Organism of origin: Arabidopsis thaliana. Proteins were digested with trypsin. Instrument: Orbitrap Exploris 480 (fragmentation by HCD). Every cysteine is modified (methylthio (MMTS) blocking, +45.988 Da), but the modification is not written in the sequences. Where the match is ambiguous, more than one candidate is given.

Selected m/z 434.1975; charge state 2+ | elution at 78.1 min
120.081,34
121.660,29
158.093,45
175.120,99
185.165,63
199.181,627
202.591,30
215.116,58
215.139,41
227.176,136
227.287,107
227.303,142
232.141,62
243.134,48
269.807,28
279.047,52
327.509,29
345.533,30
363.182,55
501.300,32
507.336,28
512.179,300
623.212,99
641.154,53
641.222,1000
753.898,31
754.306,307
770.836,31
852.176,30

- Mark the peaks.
  641.222: y5
199.181: a2
754.306: y6
512.179: y4
227.176: b2
175.120: y1
623.212: y5-18
232.141: y2
215.116: y2-17
363.182: y3
279.047: internal EC
243.134: internal LE
158.093: y1-17
215.139: internal LE-28

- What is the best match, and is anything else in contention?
  LLECMGR, probability 0.99

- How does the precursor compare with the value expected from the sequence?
  Theory gives m/z 434.1979; the error is then -0.9 ppm.

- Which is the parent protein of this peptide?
  Acetyl-CoA carboxylase 1 (ACC1, Q38970), residues 2047 to 2053 (not unique: other genes encoding it, 8).

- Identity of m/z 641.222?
  The ion y5 gives the peak at m/z 641.222; it corresponds to the last 5 residues (ECMGR), charge 1+.

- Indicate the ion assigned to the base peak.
  m/z: 641.222 | Ion: y5 | Description: the last 5 residues (ECMGR), charge 1+